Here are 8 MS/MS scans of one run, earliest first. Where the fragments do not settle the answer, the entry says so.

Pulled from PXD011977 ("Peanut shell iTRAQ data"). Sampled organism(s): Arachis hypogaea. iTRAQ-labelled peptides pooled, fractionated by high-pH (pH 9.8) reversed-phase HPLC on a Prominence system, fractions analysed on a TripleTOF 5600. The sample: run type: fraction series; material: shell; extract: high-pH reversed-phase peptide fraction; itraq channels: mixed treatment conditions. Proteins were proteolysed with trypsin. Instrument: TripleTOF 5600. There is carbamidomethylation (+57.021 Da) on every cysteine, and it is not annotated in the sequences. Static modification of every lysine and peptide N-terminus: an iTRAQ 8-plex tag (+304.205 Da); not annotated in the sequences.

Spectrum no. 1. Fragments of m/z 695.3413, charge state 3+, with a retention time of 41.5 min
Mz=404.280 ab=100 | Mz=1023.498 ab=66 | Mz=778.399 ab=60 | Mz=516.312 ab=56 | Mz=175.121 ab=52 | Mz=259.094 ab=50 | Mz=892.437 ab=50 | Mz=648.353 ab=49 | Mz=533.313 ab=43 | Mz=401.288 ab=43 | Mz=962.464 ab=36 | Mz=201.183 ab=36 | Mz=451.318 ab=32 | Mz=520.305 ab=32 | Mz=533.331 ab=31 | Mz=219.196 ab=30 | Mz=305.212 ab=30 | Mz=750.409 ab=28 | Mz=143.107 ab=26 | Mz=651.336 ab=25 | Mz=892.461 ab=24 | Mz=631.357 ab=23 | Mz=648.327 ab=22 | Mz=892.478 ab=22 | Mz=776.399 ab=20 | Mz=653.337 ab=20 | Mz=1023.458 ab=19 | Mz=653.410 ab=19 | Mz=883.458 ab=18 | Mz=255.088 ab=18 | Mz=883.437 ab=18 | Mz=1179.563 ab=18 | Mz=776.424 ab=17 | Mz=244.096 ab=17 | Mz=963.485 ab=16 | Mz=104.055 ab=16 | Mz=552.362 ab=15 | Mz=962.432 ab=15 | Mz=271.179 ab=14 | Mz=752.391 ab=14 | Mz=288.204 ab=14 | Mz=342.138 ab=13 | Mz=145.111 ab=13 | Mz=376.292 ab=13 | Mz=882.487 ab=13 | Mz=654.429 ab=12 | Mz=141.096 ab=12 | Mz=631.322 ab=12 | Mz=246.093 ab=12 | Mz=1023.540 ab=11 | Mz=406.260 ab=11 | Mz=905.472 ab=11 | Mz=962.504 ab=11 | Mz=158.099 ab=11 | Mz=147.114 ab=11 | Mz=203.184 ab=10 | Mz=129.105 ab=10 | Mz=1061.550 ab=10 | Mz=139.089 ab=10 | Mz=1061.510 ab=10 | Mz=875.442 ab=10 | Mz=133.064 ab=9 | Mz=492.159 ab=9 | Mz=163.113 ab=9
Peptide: VEN[+0.9840]QEGVMNFDDILR
Estimated probability: 0.99
Calculated mass: 2083.0199 Da
Precursor mass error: -8.5 ppm
Fragment ions:
- b1, 404.28
- y8, 1023.50
- y6, 778.40
- y4, 516.31
- y1, 175.12
- b3, 648.35
- y3, 401.29
- b6, 962.46
- b2, 533.33
- tag ion, 305.21
- y7, 892.46
- b4, 776.40
- y10, 1179.56
- internal N[+0.9840]Q, 244.10
- immonium M, 104.06
- y2-NH3, 271.18
- y2, 288.20
- a1, 376.29
- b3-NH3, 631.32
- internal MN, 246.09
- b7, 1061.55
- y7-NH3, 875.44

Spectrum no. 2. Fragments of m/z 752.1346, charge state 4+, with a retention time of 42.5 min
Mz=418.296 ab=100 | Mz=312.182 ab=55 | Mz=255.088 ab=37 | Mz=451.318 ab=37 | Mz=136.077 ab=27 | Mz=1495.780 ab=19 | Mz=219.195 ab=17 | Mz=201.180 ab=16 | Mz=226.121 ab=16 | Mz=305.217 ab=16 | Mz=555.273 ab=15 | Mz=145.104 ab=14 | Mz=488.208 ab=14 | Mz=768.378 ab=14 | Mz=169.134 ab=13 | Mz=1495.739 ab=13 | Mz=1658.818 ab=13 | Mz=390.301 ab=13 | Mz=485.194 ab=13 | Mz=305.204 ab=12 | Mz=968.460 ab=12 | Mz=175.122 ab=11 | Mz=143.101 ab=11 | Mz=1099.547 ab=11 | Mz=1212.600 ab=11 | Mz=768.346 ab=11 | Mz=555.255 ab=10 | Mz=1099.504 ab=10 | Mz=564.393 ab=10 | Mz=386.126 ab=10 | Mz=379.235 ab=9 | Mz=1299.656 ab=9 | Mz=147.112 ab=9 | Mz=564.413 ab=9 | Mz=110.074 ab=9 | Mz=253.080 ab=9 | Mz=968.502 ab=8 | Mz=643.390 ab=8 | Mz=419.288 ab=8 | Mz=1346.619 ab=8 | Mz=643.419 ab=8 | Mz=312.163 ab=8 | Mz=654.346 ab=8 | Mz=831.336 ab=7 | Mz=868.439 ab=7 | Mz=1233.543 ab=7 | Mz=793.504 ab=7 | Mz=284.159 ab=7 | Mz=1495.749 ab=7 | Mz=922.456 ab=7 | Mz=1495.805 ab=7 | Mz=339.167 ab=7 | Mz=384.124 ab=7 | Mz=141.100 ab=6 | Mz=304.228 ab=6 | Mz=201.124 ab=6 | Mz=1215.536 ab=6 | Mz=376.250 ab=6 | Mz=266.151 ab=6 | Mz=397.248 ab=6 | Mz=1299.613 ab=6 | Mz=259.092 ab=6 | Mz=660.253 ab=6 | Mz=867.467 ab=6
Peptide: IPQFDGN[+0.9840]GNVYPVSLMTVNVGADHR
Estimated probability: 0.65
Alternatives: IPQFDGNGNVYPVSLMTVNVGADHR picked at isotope +1 (prob. 0.15); IPQFDGNGN[+0.9840]VYPVSLMTVNVGADHR (prob. 0.10)
Fragment ions, assuming the first:
- b1, 418.30
- y2, 312.18
- immonium Y, 136.08
- y14, 1495.78
- tag ion, 305.22
- y7, 768.38
- y15, 1658.82
- a1, 390.30
- y1, 175.12
- y10, 1099.55
- y11, 1212.60
- y5, 555.26
- y21-H2O++, 1099.50
- y12, 1299.66
- immonium H, 110.07
- y9, 968.50
- b3, 643.42
- y6, 654.35
- internal PVSL, 397.25

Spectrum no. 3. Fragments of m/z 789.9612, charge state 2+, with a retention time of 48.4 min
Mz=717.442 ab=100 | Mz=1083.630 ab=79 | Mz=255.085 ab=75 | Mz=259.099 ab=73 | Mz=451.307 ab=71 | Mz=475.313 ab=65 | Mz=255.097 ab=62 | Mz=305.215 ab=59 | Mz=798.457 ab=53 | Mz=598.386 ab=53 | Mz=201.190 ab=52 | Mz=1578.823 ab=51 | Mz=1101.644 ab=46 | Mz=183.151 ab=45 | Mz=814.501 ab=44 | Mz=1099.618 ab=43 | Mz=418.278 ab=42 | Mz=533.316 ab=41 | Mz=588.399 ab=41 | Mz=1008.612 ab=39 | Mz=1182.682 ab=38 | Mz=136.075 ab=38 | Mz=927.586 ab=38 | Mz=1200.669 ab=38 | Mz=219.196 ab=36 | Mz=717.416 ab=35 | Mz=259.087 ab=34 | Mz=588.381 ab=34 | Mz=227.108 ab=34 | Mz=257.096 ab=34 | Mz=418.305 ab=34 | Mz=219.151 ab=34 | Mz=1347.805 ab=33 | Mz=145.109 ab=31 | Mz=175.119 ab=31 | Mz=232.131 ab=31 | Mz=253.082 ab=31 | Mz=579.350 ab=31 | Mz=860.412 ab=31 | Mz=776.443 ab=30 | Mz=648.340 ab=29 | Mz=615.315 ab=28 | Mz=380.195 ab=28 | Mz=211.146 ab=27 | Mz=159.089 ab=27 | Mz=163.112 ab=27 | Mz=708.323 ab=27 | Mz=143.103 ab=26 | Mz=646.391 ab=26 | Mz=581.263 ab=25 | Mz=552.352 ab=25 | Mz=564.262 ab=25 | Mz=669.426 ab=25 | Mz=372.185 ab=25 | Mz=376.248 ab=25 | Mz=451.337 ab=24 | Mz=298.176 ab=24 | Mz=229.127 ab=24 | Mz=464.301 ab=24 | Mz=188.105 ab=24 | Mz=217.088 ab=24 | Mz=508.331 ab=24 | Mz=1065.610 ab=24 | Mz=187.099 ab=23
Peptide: GLIEPISSVFVN
Estimated probability: 0.99
Calculated mass: 1577.8972 Da
Precursor mass error: +6.8 ppm
Fragment ions:
- b4, 717.44
- b8-H2O, 1083.63
- b2, 475.31
- tag ion, 305.22
- b8, 1101.64
- b5, 814.50
- b3, 588.40
- b9-H2O, 1182.68
- b6, 927.59
- y11-NH3, 1200.67
- b10, 1347.81
- y2, 232.13
- internal PIS, 298.18

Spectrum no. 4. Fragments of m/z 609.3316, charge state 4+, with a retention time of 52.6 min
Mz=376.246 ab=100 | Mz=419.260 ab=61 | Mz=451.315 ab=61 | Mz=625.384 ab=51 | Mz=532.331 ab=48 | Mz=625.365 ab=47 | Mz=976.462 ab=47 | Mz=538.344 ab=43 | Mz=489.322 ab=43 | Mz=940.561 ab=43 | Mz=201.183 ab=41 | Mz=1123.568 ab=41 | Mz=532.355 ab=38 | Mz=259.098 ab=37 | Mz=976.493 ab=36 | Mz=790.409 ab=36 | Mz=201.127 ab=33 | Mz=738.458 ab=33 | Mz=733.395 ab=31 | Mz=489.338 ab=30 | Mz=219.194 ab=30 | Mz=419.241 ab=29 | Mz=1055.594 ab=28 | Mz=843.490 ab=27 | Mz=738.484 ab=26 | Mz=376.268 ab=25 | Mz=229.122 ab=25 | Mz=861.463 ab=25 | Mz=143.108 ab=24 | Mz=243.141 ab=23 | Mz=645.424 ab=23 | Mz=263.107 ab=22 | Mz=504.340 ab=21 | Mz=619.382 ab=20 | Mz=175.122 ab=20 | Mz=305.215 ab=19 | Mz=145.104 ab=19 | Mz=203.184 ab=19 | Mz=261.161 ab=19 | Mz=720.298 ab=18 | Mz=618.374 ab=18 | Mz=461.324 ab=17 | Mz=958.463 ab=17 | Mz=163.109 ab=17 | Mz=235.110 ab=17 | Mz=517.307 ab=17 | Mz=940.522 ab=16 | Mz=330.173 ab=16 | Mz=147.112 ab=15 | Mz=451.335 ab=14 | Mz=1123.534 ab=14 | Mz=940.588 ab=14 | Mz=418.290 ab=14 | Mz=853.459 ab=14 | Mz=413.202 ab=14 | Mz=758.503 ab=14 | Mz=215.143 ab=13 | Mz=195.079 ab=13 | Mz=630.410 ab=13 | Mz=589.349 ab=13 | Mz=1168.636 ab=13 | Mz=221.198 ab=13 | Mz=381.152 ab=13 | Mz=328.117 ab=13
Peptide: AIEDGADFIETDILSSK picked at isotope +2
Estimated probability: 0.99
Calculated mass: 2431.2944 Da
Fragment ions:
- b1, 376.25
- y1, 451.32
- y3, 625.38
- y2, 538.34
- b8, 1123.57
- b7, 976.49
- b5, 790.41
- y4, 738.46
- b4, 733.40
- b2, 489.34
- b6, 861.46
- b3 isotope, 619.38
- y2-NH3++, 261.16
- b3, 618.37
- b7-H2O, 958.46

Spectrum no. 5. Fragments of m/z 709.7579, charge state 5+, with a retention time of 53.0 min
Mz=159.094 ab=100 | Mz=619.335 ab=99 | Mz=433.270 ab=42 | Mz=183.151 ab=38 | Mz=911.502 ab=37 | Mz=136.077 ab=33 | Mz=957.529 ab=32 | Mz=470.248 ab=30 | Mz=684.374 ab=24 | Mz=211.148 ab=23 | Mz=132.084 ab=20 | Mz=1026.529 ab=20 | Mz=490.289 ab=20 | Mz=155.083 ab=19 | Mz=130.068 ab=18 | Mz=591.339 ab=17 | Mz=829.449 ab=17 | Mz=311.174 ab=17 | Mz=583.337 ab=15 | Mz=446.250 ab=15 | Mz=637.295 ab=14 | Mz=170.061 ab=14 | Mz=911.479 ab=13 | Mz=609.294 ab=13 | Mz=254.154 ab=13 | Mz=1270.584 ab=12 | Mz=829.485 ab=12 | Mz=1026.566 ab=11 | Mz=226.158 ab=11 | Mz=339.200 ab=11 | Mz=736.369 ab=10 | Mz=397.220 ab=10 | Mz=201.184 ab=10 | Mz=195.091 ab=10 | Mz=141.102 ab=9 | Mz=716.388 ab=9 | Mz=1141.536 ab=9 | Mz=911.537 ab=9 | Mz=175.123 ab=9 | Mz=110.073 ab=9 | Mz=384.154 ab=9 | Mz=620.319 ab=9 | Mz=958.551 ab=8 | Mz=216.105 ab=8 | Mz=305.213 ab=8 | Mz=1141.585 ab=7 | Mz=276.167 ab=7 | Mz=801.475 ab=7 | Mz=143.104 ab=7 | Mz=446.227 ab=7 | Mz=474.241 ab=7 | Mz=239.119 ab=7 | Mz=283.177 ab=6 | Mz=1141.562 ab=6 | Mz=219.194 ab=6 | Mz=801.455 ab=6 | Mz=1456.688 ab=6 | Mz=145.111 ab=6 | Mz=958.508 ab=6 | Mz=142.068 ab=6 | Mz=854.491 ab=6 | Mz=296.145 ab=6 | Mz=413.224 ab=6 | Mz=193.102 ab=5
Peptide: QGEPLQPGVGYYVWPLWEDN[+0.9840]GGLTLGHTR
Estimated probability: 0.99
Calculated mass: 3543.7730 Da
Precursor mass error: -5.6 ppm
Fragment ions:
- immonium W, 159.09
- b3, 619.34
- b1, 433.27
- y9, 911.50
- immonium Y, 136.08
- b6, 957.53
- y4, 470.25
- y6, 684.37
- y10, 1026.53
- b2, 490.29
- internal PG, 155.08
- a3, 591.34
- y5, 583.34
- internal PGVGYY, 637.30
- y12, 1270.58
- b5, 829.49
- internal PLQ, 339.20
- b4, 716.39
- immonium H, 110.07
- internal GYY, 384.15
- tag ion, 305.21
- y2, 276.17
- a5, 801.48
- y11, 1141.56
- y13, 1456.69
- y8, 854.49
- y3, 413.22

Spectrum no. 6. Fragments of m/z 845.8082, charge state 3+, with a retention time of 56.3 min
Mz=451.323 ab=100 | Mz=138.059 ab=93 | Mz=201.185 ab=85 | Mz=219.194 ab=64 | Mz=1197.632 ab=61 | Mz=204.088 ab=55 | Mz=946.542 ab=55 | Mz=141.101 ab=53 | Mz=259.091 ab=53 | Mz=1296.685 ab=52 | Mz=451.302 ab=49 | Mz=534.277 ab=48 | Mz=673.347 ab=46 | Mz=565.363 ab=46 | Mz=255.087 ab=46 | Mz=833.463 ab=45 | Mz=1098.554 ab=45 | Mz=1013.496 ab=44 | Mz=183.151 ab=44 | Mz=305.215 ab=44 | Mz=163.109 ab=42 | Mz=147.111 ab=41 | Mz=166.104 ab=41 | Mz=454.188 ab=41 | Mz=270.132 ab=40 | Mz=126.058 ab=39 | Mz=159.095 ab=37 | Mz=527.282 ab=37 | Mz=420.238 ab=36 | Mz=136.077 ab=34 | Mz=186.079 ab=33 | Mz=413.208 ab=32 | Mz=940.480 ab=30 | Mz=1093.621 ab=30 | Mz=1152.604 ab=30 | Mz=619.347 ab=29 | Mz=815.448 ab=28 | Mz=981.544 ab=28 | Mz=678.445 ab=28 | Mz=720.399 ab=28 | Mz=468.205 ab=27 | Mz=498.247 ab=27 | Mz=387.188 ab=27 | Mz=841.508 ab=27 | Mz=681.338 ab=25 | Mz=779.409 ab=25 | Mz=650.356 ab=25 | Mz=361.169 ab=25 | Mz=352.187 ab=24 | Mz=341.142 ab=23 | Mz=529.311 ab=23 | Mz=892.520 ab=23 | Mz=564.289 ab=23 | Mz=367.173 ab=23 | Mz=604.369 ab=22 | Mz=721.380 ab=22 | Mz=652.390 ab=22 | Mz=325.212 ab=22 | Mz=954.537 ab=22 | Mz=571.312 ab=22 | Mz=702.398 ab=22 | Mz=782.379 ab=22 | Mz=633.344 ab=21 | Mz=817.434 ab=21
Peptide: DNVSLLFPIFENYLNK picked at isotope +1
Estimated probability: 0.65
Alternatives: DNVSLLFPIFEN[+0.9840]YLNK (prob. 0.30)
Fragment ions, assuming the first:
- y1, 451.32
- b6, 946.54
- b2, 534.28
- y2, 565.36
- b5, 833.46
- b1, 420.24
- immonium Y, 136.08
- b7, 1093.62
- b5-H2O, 815.45
- y3, 678.45
- y4, 841.51
- b3, 633.34

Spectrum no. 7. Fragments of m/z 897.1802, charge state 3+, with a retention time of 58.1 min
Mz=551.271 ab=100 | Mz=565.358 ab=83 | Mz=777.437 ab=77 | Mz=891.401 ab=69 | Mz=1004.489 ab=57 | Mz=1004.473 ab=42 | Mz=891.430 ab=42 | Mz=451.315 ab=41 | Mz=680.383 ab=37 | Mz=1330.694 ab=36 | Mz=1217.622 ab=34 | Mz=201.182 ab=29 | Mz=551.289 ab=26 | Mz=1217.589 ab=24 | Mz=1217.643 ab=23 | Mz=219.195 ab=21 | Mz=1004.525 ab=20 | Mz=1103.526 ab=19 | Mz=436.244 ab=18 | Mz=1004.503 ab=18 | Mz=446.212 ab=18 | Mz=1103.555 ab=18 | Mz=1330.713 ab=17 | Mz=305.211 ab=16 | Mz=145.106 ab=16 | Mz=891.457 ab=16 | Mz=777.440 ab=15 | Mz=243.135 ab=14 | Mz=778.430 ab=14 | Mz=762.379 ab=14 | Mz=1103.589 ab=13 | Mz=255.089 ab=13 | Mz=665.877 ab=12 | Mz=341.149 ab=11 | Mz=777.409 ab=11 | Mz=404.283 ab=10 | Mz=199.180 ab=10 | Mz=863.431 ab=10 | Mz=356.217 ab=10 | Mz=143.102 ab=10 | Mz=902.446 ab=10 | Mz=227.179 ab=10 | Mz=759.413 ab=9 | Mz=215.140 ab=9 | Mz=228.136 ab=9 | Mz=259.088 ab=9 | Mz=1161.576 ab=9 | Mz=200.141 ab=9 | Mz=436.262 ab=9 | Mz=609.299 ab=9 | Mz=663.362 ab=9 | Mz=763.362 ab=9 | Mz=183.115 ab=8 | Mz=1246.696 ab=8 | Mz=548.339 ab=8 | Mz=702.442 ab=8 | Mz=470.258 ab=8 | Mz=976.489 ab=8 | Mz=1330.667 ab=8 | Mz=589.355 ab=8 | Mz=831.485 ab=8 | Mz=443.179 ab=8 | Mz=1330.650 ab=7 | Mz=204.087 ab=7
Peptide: MDPNELVNLIEILNPN[+0.9840]NK
Estimated probability: 0.90
Calculated mass: 2688.4618 Da
Precursor mass error: +21.2 ppm
Fragment ions:
- b2, 551.27
- y2, 565.36
- b5, 891.43
- y1, 451.32
- y3, 680.38
- b9, 1330.69
- b8, 1217.62
- b6, 1004.50
- b7, 1103.56
- tag ion, 305.21
- y4, 777.44
- b4, 762.38
- internal LIE, 356.22
- y3-NH3, 663.36
- y8, 1246.70
- y2-NH3, 548.34
- internal NLIE, 470.26

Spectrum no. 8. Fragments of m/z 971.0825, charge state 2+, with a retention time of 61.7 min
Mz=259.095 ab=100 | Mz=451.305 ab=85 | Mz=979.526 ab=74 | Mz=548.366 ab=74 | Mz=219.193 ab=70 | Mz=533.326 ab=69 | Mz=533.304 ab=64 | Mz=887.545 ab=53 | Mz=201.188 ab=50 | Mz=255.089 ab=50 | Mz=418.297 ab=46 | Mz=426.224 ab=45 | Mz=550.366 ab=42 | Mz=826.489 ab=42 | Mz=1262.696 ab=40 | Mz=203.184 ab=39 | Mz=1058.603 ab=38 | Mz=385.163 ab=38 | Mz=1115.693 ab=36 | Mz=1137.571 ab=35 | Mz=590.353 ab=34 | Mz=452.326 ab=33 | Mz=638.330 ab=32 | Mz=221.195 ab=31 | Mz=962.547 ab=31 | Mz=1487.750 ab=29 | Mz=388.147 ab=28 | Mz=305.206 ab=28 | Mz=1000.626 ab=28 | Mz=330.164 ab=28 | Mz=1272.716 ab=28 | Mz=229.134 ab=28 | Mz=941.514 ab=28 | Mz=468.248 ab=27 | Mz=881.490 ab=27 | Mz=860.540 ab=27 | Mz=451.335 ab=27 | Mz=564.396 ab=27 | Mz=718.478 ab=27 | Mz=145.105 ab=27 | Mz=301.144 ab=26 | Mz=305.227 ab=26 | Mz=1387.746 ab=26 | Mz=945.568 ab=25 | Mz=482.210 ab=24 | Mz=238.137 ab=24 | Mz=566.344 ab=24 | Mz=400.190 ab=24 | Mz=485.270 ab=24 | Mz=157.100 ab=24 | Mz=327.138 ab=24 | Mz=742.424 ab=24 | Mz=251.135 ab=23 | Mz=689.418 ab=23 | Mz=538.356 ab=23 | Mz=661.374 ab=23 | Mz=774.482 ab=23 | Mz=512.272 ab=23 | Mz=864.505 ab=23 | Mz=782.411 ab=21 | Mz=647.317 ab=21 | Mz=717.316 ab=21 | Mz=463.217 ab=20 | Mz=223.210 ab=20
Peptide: IN[+0.9840]QLIIDFLDK
Estimated probability: 0.80
Alternatives: another sequence or form (prob. 0.20)
Fragment ions:
- b2, 533.33
- b5, 887.55
- b1, 418.30
- y4, 826.49
- b8, 1262.70
- precursor-NH3++, 962.55
- b6, 1000.63
- y5, 941.51
- y2, 566.34
- b3, 661.37